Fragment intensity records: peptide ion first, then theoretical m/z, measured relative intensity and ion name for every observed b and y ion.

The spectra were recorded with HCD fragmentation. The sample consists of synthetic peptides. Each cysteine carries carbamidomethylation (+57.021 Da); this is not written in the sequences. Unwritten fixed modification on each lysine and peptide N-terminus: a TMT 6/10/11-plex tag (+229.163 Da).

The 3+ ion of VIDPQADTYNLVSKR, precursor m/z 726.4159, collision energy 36
[1620.891,3] <y12>
[1523.838,1] <y11>
[1395.779,6] <y10>
[1346.679,2] <b10>
[1324.742,5] <y9>
[1232.636,2] <b9>
[1209.715,5] <y8>
[1108.668,5] <y7>
[1069.573,4] <b8>
[1002.064,7] <b14^2>
[968.525,14] <b7>
[945.604,7] <y6>
[925.004,9] <y14^2>
[868.462,7] <y13^2>
[853.498,4] <b6>
[831.561,4] <y5>
[810.949,100] <y12^2>
[782.461,8] <b5>
[762.423,4] <y11^2>
[718.477,6] <y4>
[698.393,4] <y10^2>
[662.875,2] <y9^2>
[619.409,7] <y3>
[605.361,42] <y8^2>
[557.350,90] <b3>
[554.837,4] <y7^2>
[532.377,1] <y2>
[473.306,2] <y6^2>
[442.323,12] <b2>
[416.284,2] <y5^2>
[359.742,2] <y4^2>
[329.239,27] <b1>
[310.208,1] <y3^2>
[266.692,1] <y2^2>
[175.119,13] <y1>

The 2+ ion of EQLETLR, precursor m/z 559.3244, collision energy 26
[943.530,50] <b6>
[830.446,39] <b5>
[759.436,21] <y6>
[729.398,78] <b4>
[631.377,8] <y5>
[600.355,20] <b3>
[518.293,7] <y4>
[487.271,10] <b2>
[389.251,86] <y3>
[359.213,28] <b1>
[288.203,8] <y2>
[175.119,100] <y1>

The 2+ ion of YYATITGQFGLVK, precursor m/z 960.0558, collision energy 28
[1526.878,15] <y12>
[1444.767,13] <b11>
[1363.815,21] <y11>
[1331.683,13] <b10>
[1292.778,22] <y10>
[1274.662,18] <b9>
[1127.593,23] <b8>
[1078.646,68] <y8>
[977.598,52] <y7>
[942.513,43] <b6>
[841.466,57] <b5>
[792.518,16] <y5>
[728.382,46] <b4>
[645.450,25] <y4>
[627.334,32] <b3>
[556.297,27] <b2>
[475.344,26] <y2>
[393.234,42] <b1>
[376.276,100] <y1>

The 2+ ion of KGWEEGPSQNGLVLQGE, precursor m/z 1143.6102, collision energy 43
[1329.720,9] <b8>
[1145.635,39] <b6>
[1088.614,52] <b5>
[959.571,54] <b4>
[871.467,7] <b12^2>
[830.529,34] <b3>
[814.925,86] <b11^2>
[786.415,100] <b10^2>
[729.393,67] <b9^2>
[715.398,35] <y7>
[665.364,58] <b8^2>
[644.450,35] <b2>
[587.428,73] <b1>
[333.140,9] <y3>
[205.082,5] <y2>
[148.060,17] <y1>

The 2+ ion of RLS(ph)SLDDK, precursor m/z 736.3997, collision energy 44
[806.446,4] <y5>
[719.414,4] <y4>
[606.330,7] <y3>
[499.355,5] <b2>
[491.303,32] <y2>
[487.226,6] <y6^2>
[386.271,46] <b1>
[376.276,100] <y1>

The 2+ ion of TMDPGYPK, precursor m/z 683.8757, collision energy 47
[894.423,1] <b6>
[790.466,12] <y5>
[731.360,9] <b5>
[693.413,4] <y4>
[674.338,4] <b4>
[636.392,4] <y3>
[577.285,78] <b3>
[473.328,100] <y2>
[462.258,21] <b2>
[376.276,27] <y1>
[331.218,50] <b1>

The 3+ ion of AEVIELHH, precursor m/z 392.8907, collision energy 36
[771.445,2] <b5>
[648.346,2] <y5>
[642.402,4] <b4>
[535.262,7] <y4>
[529.318,44] <b3>
[511.298,3] <b7^2>
[430.250,100] <b2>
[406.220,4] <y3>
[301.207,18] <b1>
[293.136,8] <y2>
[156.077,43] <y1>